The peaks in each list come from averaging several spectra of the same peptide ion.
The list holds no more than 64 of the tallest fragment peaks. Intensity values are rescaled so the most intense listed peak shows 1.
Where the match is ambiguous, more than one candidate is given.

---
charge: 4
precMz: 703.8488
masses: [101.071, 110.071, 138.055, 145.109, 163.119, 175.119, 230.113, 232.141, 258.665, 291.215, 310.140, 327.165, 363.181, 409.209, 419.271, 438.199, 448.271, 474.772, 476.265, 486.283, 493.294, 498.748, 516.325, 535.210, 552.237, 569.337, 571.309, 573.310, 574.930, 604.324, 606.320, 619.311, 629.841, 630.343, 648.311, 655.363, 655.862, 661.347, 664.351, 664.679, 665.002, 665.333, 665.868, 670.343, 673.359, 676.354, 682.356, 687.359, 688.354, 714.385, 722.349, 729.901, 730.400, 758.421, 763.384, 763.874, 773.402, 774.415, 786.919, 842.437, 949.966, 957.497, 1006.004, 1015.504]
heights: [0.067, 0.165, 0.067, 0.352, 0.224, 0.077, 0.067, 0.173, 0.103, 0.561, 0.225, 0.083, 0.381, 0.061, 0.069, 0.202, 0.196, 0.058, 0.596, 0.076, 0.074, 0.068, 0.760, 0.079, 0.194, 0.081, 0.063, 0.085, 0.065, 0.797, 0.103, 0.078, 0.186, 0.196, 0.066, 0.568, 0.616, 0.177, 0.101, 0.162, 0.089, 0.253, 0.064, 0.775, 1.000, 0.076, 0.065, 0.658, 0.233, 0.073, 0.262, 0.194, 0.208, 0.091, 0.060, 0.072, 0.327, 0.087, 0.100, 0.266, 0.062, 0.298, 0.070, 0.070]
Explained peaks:
101.07 immonium Q
145.11 cleaved tag
230.11 int. QT
232.14 b1
258.67 y3^2
291.22 y1
310.14 int. PPD
327.17 int. QTP
363.18 b2
419.27 y2
438.20 int. PPDQ
448.27 a3
476.27 b3
516.33 y3
552.24 int. PPDQN
604.32 b4
629.84 y9-98^2
630.34 y9-98^2 13C
665.33 int. PPDQNL
673.36 y10-98^2
676.35 y4
687.36 b5-18
688.35 b5-18 13C
722.35 y10^2
729.90 y11-98^2
730.40 y11-98^2 13C
773.40 y5
774.42 y5 13C
786.92 y12-98^2
842.44 y6-98
Call: [iTRAQ4plex]-SMLQTPPDQNLSGSK[iTRAQ4plex]S[Phospho]PC[Carbamidomethyl]PQK[iTRAQ4plex] - 0.95
Modified residues: an iTRAQ 4-plex tag on the N-terminus, an iTRAQ 4-plex tag on K15, phosphorylation on S16, carbamidomethylation on C18 and an iTRAQ 4-plex tag on K21
Calculated monoisotopic mass: 2811.3662 Da
Intensity explained: 64%
Protein's organism: Mus musculus
Stretches of unproven order: T5-L11, S12-S16

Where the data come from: Sample organism: Mus musculus. The experiment used HCD for fragmentation.